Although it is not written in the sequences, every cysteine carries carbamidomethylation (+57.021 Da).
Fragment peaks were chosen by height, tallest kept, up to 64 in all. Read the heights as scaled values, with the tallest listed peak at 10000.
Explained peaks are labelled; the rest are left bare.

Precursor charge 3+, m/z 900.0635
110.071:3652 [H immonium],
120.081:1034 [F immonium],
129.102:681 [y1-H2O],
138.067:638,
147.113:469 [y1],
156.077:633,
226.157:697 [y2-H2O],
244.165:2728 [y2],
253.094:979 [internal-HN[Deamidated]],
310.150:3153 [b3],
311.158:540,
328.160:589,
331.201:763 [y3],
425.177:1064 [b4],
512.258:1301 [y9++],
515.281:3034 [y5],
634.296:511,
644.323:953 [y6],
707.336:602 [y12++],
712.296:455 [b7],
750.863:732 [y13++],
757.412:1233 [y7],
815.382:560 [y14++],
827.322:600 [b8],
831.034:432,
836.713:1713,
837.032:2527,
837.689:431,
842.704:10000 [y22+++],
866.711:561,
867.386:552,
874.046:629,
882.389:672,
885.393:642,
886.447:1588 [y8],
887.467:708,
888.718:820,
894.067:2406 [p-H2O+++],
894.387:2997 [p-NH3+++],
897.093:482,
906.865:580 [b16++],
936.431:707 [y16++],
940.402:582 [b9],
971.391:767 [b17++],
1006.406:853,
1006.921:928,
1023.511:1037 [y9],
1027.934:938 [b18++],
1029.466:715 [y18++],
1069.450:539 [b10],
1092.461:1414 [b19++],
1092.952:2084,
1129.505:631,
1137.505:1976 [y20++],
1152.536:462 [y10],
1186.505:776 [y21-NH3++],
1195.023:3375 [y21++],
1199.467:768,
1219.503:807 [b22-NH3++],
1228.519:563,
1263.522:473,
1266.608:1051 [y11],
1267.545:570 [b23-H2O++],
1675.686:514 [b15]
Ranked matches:
#1 TAHN[Deamidated]SEADLEESFNEHELEPSSPK [near certain]
Formula: C113H168N30O47
Theoretical neutral mass: 2697.1678 Da
Precursor error: +0.3 ppm
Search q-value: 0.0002
From protein: PHD finger protein 6 (PHF6, Q8IWS0)
Protein positions: 134-157
Taxon: Homo sapiens
Measured neutral mass: 2697.169 Da

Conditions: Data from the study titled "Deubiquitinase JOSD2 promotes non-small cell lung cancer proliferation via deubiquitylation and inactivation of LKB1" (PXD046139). Species: Homo sapiens. The sample: material: cell lysate affinity pull-down. Digestion was done with trypsin. Recorded with HCD fragmentation (instrument: Q Exactive Plus).